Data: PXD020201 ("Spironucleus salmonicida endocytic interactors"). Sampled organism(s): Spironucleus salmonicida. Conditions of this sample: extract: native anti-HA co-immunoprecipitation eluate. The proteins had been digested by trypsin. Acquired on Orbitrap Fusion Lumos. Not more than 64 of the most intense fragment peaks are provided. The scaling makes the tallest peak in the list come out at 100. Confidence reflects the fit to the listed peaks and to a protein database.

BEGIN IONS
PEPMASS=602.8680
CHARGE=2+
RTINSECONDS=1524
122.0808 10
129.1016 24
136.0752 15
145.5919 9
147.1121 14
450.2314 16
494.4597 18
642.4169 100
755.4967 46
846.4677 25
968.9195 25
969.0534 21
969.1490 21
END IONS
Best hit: TGYKLPVSIVK [90%]
Modified residues: none | Monoisotopic mass: 1203.7227 Da | Precursor mass error: -1.0 ppm | Protein: Large ribosomal subunit protein uL4 (SS50377_18866, V6LLG6) | Protein's organism: Spironucleus salmonicida | Measured neutral mass: 1203.721 Da | Order not shown by the fragments: T1-K4, P6-S8, I9-V10
Annotated peaks:
129.1016  y1-H2O
136.0752  Imm-Y
147.1121  y1
450.2314  b4
642.4169  y6
755.4967  y7
846.4677  b8